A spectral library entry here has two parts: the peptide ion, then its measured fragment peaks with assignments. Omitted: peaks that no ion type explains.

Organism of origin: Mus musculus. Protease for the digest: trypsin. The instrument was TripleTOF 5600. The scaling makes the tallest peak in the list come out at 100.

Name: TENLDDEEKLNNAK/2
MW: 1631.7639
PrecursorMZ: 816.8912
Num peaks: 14
203.1049 2 a(2)
231.1000 4 b(2)
345.1454 3 b(3)
446.2395 3 y(4)
559.3091 2 y(5)
687.4152 2 y(6)
688.2926 1 b(6)
701.8493 3 y(12)^2
807.8794 2 precursor-H2O^2
945.5001 2 y(8)
1060.5457 3 y(9)
1175.5664 3 y(10)
1402.7063 1 y(12)
1632.7812 100 precursor
Chance of being right: 0.99